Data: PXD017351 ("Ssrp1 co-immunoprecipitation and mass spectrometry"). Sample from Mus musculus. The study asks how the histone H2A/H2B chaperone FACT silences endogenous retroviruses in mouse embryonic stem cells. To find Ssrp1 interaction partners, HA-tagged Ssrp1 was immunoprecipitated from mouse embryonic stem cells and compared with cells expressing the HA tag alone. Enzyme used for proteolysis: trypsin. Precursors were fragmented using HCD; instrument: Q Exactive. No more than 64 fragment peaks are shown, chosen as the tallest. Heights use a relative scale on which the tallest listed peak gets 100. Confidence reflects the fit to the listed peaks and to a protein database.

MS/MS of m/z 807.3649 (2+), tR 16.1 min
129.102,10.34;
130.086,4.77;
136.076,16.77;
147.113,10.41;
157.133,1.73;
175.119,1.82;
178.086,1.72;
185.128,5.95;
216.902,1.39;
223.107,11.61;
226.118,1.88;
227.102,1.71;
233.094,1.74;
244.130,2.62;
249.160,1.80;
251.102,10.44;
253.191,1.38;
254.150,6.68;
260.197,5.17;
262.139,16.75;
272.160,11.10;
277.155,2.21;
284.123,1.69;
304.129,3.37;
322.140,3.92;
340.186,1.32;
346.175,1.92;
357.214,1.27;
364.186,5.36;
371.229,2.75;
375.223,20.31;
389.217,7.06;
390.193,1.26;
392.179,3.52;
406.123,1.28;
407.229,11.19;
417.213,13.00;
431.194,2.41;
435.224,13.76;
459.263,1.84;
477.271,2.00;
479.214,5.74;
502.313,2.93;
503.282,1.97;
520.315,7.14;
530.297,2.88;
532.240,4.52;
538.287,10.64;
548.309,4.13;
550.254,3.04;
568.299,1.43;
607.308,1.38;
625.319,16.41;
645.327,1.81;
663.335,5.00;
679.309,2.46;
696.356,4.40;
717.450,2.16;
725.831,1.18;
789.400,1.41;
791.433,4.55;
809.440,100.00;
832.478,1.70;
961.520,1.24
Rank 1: unknown